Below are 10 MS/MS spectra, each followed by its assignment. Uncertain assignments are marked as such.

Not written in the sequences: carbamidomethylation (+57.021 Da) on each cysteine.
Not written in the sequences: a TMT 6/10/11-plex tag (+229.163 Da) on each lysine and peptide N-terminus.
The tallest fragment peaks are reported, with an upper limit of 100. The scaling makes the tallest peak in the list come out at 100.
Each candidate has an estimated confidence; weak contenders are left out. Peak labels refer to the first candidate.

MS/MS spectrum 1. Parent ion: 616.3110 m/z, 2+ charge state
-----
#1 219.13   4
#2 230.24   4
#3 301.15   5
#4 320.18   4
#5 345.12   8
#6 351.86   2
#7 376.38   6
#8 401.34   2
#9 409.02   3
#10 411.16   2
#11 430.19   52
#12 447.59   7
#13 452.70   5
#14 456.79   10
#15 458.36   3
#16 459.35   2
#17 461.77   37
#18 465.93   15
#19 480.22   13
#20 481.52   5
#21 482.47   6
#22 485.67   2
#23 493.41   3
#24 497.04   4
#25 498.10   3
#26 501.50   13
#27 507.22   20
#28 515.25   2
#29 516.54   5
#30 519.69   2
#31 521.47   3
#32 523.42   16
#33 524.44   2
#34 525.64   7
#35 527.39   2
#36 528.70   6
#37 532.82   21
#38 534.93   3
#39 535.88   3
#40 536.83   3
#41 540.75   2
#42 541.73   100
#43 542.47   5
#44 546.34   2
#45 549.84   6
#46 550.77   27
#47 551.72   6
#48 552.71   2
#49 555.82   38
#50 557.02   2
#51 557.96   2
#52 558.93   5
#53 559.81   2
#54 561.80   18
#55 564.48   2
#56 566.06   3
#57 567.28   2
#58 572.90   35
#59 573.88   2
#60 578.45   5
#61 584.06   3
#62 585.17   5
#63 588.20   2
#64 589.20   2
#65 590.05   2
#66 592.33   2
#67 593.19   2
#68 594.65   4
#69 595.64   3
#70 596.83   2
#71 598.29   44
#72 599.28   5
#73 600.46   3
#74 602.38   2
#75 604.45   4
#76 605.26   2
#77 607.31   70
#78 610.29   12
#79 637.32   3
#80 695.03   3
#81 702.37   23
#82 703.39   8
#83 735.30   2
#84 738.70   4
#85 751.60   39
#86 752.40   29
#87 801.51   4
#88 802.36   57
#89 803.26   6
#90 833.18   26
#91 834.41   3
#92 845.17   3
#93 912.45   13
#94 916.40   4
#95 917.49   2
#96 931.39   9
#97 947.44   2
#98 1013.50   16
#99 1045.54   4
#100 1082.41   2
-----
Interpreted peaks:
y2: 219.13
b1: 301.15
y3: 320.18
b2: 430.19
y4: 480.22
b3: 527.39
prec-H2O++: 607.31
y7: 802.36
y7 M+1: 803.26
b6: 912.45
y8: 931.39
b7: 1013.50
ID: AEPPQCTSL, probability 99%
Chemical formula: C49[13C]4H87N12[15N]O18S

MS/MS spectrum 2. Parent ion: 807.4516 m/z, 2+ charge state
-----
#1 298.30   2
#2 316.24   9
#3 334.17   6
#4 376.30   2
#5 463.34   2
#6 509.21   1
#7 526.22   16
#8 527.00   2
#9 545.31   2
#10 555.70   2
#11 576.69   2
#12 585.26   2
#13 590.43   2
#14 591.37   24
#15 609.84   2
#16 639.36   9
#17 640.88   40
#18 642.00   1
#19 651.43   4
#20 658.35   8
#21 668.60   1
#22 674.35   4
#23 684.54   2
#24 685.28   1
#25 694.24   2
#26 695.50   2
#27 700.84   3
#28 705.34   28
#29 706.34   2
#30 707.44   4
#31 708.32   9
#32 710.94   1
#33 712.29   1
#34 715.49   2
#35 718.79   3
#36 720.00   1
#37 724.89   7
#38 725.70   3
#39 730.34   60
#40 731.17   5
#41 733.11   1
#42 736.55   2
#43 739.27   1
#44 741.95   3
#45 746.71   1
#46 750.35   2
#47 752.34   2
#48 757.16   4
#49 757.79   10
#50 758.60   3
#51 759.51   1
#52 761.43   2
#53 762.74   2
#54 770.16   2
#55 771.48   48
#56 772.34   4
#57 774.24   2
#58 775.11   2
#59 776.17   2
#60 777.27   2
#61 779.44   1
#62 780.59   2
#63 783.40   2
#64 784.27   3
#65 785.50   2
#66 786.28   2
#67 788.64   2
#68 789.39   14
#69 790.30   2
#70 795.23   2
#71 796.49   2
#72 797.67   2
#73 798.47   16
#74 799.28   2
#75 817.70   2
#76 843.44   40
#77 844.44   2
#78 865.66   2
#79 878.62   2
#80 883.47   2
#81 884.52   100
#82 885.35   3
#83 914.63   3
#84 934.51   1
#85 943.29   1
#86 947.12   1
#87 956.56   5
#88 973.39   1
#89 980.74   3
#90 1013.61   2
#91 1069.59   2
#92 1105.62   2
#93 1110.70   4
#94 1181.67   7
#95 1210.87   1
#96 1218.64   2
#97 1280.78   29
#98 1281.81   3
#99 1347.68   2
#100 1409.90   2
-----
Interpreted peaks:
y2-H2O: 316.24
y2: 334.17
b3: 545.31
b4: 658.35
y6: 730.34
y6 M+1: 731.17
b5: 771.48
b5 M+1: 772.34
prec-H2O++: 798.47
y7: 843.44
y7 M+1: 844.44
b6: 884.52
b6 M+1: 885.35
y8: 956.56
y9: 1069.59
b8: 1110.70
b9: 1181.67
b10: 1280.78
b10 M+1: 1281.81
b11: 1409.90
ID: TDVIILPEAVEW, probability 99%
Chemical formula: C73[13C]4H121N14[15N]O22

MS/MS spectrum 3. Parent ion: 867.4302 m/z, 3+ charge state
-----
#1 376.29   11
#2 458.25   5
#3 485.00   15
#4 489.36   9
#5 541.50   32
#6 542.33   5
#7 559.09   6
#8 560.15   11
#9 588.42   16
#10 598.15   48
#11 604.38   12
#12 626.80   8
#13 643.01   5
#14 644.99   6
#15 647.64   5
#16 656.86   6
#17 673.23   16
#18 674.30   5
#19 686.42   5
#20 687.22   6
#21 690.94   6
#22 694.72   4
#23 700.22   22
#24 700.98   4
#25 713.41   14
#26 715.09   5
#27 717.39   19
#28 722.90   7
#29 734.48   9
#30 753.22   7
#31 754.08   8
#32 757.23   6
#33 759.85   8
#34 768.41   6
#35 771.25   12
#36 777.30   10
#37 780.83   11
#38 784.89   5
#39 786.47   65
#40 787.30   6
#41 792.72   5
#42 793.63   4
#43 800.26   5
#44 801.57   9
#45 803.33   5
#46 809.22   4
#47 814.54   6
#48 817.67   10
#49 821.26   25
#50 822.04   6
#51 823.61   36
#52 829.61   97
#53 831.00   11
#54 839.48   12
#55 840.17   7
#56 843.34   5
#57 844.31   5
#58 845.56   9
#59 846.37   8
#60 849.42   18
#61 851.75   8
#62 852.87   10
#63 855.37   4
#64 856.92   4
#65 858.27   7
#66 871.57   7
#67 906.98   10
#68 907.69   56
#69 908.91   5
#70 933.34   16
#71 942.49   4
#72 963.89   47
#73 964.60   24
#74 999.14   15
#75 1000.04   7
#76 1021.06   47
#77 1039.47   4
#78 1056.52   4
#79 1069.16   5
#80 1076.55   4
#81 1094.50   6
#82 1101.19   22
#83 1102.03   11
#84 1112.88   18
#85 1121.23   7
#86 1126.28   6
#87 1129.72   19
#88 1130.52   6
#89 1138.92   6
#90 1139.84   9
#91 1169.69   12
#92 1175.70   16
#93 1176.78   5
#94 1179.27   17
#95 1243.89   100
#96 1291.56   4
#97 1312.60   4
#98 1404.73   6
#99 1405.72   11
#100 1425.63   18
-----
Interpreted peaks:
y1: 376.29
b2: 458.25
y2: 489.36
y8++: 588.42
y3: 604.38
y9++: 644.99
b9++: 656.86
b10++: 713.41
y4: 717.39
y11++: 754.08
b14++: 942.49
b15++: 999.14
b16++: 1056.52
b7-H2O: 1076.55
b7: 1094.50
b17++: 1112.88
y8: 1175.70
y8 M+1: 1176.78
b9: 1312.60
b10: 1425.63
ID: NNPCTN[Deamidated]YSMLPETMIDLK, probability 45%; or N[Deamidated]NPCTNYSMLPETMIDLK, probability 20%; or NN[Deamidated]PCTNYSMLPETMIDLK, probability 15%
Same sequence; the site is what is uncertain.

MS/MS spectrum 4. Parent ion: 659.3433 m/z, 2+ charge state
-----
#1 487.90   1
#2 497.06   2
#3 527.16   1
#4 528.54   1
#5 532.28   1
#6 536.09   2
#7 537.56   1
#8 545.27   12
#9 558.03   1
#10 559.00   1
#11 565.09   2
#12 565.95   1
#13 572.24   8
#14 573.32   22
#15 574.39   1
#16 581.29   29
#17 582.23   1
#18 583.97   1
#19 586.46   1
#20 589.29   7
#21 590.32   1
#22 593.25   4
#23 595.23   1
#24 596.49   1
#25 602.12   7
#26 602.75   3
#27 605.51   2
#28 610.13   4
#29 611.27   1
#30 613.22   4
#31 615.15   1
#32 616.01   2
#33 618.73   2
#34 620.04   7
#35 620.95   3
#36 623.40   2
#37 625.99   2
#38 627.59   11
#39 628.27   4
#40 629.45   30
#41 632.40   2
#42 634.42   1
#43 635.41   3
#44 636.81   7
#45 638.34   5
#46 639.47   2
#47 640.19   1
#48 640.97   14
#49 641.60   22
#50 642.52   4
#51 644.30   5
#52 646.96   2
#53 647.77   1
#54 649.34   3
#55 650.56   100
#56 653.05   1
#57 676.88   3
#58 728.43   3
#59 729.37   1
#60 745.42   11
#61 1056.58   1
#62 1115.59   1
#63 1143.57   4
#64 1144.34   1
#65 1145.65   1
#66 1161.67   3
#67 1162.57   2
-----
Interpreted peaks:
a5: 545.27
y7-NH3 or b12++: 572.24
b5: 573.32
b5 M+1: 574.39
y7: 589.29
y7 M+1: 590.32
prec-H2O++: 650.56
y8-NH3: 728.43
y8: 745.42
b12: 1143.57
ID: GGGGDRGAAGASR, probability 98%
Chemical formula: C48[13C]4H89N20[15N]O19

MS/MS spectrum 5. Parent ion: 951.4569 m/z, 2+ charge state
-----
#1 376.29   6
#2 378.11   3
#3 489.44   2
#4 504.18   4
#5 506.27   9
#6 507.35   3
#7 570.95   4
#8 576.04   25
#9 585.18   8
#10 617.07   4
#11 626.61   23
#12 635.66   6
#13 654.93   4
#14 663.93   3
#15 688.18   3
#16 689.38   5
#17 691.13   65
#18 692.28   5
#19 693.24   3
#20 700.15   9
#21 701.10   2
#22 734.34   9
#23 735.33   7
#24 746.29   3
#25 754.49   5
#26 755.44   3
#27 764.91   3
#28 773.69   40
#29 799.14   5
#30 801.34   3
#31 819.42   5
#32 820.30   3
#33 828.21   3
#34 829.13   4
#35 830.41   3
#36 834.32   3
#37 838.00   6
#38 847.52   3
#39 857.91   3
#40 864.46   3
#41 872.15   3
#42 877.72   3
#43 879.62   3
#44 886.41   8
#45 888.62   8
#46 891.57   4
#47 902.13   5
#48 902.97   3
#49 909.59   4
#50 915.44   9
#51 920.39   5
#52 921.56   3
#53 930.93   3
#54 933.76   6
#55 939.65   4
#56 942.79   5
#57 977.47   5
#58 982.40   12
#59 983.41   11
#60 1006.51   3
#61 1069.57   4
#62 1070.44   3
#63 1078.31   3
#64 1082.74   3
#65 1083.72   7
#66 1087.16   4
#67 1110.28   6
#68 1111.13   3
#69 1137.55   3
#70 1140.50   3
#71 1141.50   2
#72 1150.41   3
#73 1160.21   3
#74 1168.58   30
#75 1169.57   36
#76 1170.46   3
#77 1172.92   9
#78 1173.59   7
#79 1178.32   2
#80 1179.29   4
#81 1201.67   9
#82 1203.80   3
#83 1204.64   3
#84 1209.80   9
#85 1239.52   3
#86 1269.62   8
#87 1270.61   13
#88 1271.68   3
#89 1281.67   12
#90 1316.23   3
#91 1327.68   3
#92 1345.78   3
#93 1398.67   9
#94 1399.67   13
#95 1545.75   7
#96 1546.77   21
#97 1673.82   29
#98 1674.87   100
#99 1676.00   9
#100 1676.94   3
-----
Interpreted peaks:
y6: 734.34
b5-H2O: 801.34
b5: 819.42
b5 M+1: 820.30
y8: 920.39
y8 M+1: 921.56
b6: 982.40
b7: 1069.57
b7 M+1: 1070.44
b8: 1168.58
b9: 1269.62
b10: 1398.67
b11: 1545.75
b12: 1673.82
ID: TACQEYSVTEFQPL, probability 85%
Chemical formula: C81[13C]4H129N18[15N]O28S

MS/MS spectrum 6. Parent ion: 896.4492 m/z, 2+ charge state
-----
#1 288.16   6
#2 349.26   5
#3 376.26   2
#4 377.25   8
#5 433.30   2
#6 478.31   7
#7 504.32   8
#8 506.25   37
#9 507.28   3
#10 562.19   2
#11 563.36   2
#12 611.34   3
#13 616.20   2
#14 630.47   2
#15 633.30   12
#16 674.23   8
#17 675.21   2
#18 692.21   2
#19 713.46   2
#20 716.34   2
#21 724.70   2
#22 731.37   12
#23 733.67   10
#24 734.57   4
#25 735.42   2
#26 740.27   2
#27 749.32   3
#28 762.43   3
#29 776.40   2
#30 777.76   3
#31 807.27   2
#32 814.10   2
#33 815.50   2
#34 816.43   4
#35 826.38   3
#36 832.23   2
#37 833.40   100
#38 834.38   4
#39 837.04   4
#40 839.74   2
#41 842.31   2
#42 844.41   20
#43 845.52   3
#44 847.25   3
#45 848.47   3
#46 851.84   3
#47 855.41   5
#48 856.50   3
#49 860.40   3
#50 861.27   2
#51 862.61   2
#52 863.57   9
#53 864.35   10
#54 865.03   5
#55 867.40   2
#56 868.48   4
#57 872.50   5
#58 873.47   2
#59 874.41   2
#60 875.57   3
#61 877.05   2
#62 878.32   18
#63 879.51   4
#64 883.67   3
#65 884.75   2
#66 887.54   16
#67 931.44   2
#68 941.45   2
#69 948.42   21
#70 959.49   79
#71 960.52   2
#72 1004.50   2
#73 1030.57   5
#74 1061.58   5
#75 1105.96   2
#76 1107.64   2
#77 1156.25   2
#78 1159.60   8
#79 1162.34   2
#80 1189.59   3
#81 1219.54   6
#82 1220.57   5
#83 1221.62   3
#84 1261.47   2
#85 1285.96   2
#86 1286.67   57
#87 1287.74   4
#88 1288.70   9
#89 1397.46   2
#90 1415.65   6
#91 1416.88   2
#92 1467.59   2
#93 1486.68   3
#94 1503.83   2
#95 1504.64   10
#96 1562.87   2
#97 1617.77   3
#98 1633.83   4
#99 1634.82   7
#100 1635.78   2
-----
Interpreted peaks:
y2: 288.16
a1: 349.26
b1: 377.25
a2: 478.31
y4: 504.32
b2: 506.25
b2 M+1: 507.28
y5: 633.30
b4-H2O: 713.46
b4: 731.37
y6: 762.43
b5-H2O: 826.38
y7: 833.40
y7 M+1: 834.38
b5: 844.41
b5 M+1: 845.52
prec-H2O++: 887.54
b6-H2O: 941.45
y8: 948.42
b6: 959.49
b6 M+1: 960.52
b7: 1030.57
y9: 1061.58
b8: 1159.60
y10: 1189.59
y11: 1286.67
y11 M+1: 1287.74
b9: 1288.70
y12: 1415.65
b11-H2O: 1486.68
b11: 1504.64
b12: 1617.77
ID: FEPQIN[Deamidated]AEESEIR, probability 99%
Chemical formula: C75[13C]4H123N18[15N]O28

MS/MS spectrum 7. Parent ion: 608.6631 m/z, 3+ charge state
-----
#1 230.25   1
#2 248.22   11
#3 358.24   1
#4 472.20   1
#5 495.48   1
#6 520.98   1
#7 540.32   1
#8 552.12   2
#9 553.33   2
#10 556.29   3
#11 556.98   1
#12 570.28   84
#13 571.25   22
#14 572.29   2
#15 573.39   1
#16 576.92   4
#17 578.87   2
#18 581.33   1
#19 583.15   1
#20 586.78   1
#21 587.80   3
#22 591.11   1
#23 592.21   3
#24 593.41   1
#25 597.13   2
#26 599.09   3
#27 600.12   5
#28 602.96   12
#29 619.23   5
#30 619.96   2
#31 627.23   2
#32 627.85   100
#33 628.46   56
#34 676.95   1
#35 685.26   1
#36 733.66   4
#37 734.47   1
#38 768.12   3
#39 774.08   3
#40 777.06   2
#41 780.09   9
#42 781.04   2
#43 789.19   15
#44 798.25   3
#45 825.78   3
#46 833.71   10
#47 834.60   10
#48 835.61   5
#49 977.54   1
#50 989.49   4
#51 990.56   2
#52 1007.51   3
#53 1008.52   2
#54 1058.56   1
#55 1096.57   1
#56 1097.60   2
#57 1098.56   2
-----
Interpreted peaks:
b9++: 599.09
prec-H2O+++: 602.96
y6 or y12++: 628.46
y14++: 733.66
b14++: 825.78
ID: EIPDGRPDSGVPSLR, probability 55%

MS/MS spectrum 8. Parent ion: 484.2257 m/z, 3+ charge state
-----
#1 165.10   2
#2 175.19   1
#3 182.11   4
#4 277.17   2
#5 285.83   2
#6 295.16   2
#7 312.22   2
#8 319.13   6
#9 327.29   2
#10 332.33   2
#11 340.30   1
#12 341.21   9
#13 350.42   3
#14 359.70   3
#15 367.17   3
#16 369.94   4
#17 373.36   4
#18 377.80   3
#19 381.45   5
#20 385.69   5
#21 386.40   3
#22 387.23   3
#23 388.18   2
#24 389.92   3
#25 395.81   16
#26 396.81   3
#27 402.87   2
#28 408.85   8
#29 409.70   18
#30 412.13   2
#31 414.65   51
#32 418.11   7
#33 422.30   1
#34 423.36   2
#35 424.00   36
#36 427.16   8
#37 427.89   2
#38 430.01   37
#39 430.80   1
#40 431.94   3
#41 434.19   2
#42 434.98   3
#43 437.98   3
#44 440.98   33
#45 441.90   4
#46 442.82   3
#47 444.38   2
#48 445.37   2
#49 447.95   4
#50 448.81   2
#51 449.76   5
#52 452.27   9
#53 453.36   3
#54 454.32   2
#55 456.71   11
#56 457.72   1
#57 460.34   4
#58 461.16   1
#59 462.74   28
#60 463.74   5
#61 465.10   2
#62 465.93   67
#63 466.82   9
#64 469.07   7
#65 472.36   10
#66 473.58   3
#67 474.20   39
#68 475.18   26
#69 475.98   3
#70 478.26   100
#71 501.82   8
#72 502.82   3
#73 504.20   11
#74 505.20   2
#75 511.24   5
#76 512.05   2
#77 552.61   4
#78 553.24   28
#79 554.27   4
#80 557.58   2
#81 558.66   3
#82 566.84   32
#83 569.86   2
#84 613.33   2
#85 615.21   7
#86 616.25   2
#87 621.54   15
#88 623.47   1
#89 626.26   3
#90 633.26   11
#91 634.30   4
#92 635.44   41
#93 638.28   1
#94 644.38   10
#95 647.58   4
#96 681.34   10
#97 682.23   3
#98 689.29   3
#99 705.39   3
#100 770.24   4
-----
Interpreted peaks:
y1: 182.11
y2: 319.13
b4++: 341.21
b1: 367.17
y6++: 385.69
b5++: 409.70
b9+++: 424.00
y7++: 449.76
b6++: 474.20
prec-H2O+++: 478.26
y4: 504.20
y4 M+1: 505.20
b3: 553.24
b3 M+1: 554.27
b8++: 566.84
y5: 633.26
y5 M+1: 634.30
b9++: 635.44
b4: 681.34
b4 M+1: 682.23
y6: 770.24
ID: HGEQHEGQHY, probability 99%
Chemical formula: C59[13C]4H88N19[15N]O20

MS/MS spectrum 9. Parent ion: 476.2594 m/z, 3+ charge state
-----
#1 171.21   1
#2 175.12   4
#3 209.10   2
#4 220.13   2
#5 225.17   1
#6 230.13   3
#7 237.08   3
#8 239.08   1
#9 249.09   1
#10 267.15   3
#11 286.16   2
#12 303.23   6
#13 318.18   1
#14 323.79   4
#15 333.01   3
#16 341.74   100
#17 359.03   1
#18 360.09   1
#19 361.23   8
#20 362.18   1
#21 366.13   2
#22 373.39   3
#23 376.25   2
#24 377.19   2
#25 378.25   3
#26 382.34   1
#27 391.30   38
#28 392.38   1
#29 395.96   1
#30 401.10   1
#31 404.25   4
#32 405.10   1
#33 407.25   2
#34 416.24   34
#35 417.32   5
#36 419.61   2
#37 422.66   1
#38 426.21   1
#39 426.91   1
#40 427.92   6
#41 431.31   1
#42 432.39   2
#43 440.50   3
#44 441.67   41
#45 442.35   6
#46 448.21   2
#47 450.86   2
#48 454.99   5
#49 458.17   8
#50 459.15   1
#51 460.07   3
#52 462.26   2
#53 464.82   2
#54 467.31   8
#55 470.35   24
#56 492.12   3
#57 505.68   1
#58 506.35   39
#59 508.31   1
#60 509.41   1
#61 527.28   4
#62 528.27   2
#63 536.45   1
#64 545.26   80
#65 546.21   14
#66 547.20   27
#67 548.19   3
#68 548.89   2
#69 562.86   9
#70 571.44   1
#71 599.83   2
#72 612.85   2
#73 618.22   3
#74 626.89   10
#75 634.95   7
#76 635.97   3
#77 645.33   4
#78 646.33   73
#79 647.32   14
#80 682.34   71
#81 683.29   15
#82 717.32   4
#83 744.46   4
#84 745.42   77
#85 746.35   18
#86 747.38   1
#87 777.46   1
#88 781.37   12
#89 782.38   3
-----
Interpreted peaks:
y1: 175.12
y2: 303.23
y5++: 341.74
b1: 361.23
b1 M+1: 362.18
y6++: 391.30
y3: 416.24
y3 M+1: 417.32
b6++: 441.67
b2-H2O: 458.17
b2-H2O M+1: 459.15
y8-H2O++: 467.31
prec-H2O+++: 470.35
b7++: 506.35
y4-H2O: 527.28
y4-H2O M+1: 528.27
y4: 545.26
y4 M+1: 546.21
b3: 547.20
b3 M+1: 548.19
b8++: 562.86
b9++: 626.89
b4: 646.33
b4 M+1: 647.32
y5: 682.34
y5 M+1: 683.29
b5: 745.42
b5 M+1: 746.35
y6: 781.37
y6 M+1: 782.38
ID: MDAVVHEIQR, probability 99%
Chemical formula: C58[13C]4H104N17[15N]O18S

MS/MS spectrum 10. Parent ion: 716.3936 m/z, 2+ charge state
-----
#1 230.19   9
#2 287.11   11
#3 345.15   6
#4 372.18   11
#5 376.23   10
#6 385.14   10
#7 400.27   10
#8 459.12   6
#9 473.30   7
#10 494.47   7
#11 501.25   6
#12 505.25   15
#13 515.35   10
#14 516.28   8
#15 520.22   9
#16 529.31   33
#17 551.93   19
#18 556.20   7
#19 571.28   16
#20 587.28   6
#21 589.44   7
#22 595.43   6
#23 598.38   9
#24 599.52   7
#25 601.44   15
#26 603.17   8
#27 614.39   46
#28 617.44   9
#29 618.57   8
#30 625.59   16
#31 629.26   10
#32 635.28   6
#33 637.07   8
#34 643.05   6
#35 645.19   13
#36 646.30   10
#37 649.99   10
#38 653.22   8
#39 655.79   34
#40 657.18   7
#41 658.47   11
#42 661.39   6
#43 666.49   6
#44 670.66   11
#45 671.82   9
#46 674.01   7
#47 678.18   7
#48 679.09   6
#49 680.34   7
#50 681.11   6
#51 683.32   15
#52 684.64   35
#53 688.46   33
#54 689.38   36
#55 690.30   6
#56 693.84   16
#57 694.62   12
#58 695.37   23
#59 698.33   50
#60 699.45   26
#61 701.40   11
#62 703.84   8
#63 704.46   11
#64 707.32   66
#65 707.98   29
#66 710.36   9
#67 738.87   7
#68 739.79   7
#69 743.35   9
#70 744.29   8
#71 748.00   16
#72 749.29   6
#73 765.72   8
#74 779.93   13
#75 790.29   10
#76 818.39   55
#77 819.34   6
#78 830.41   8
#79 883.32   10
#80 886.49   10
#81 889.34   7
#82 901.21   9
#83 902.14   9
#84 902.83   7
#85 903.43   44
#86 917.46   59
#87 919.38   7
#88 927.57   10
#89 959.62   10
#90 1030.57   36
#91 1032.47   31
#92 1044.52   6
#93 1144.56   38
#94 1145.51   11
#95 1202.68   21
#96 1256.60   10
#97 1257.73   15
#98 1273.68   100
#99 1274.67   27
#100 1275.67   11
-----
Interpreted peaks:
b1: 287.11
a2 or y6++: 372.18
b2: 400.27
a3: 501.25
y4: 515.35
b3: 529.31
y5: 614.39
a4: 661.39
b4: 689.38
b4 M+1: 690.30
prec-H2O++: 707.32
y6: 743.35
b5: 818.39
b5 M+1: 819.34
y7: 903.43
b6: 917.46
b7: 1030.57
y8: 1032.47
b8: 1144.56
b9: 1257.73
ID: GIECEVINLR, probability 99%
Chemical formula: C58[13C]4H107N16[15N]O19S

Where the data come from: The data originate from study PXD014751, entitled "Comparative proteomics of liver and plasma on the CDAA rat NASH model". Material from Rattus norvegicus was analysed. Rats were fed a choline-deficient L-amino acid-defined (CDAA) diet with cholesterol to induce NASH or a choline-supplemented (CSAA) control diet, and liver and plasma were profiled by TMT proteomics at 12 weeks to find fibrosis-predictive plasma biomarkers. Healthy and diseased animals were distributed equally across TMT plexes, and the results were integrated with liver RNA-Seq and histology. Experimental condition: strain: Han Wistar (RjHan:WI); time: 12 weeks on diet; diet: CDAA and CSAA animals mixed in one TMT plex. The enzyme used for digestion was trypsin. The measurements used Orbitrap Fusion Lumos as the mass spectrometer and CID for fragmentation. Expect fragment mass errors of up to 0.5 m/z.